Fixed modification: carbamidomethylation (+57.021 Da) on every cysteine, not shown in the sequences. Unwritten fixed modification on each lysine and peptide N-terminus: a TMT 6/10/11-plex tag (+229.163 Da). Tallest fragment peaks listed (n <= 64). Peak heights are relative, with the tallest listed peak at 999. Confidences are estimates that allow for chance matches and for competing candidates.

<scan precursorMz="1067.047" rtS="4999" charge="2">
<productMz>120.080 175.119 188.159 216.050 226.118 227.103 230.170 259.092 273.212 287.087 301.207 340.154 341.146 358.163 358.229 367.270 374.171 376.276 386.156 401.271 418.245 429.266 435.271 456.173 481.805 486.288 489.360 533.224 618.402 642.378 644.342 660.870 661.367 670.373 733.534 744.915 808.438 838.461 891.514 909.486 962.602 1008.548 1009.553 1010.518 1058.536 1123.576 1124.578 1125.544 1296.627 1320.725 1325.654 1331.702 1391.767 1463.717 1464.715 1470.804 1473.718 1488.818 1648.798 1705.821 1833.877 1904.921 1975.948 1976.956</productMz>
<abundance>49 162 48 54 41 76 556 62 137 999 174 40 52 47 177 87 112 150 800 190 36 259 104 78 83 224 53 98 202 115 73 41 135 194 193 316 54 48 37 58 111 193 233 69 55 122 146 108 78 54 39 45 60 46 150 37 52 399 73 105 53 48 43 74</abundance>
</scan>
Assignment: AGAGPSPAGDDVTFPEFLR
Certainty: very high, 99%
Explained intensity: 46% | Backbone bonds with an ion: 13 of 18 | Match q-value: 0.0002 | Order not shown by the fragments: P5-S6, P7-A8, G9-D10, P15-E16, F17-L18
Matched peaks: 230.170 = intact tag, 429.266 = b3, 1009.553 = y8 13C, 486.288 = b4, 670.373 = b6, 1008.548 = y8, 401.271 = a3, 358.229 = b2, 301.207 = b1, 175.119 = y1, 1124.578 = y9 13C, 273.212 = a1, 661.367 = y5, 1123.576 = y9, 642.378 = a6, 374.171 = int(FPE), 1125.544 = b11, 435.271 = y3, 456.173 = int(PAGDD), 644.342 = y5-NH3, 1010.518 = b10, 909.486 = y7, 1058.536 = p-NH3^2+, 808.438 = y6, 341.146 = int(PAGD), 120.080 = imm F, 838.461 = b8, 1463.717 = y13, 226.118 = int(AGP), 1325.654 = b13, 418.245 = y3-NH3

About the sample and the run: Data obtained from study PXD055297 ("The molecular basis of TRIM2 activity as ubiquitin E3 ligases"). The study's record names Homo sapiens and Mus musculus. The study identifies ubiquitination substrates of the E3 ligase TRIM2 with ubiquitin-specific proximity labelling and TMT proteomics in transfected HEK293-T cells, maps TMEM106B ubiquitination sites and interactors, and profiles the full proteome of wild type versus TRIM2/TRIM3 double knockout mouse stem cell-derived neurons. Conditions of this sample: method: TMT isobaric labelling, high pH reversed-phase fractionation, nanoLC-MS/MS DDA; fraction: fraction 10. Digested with trypsin. Peptides were fragmented with HCD.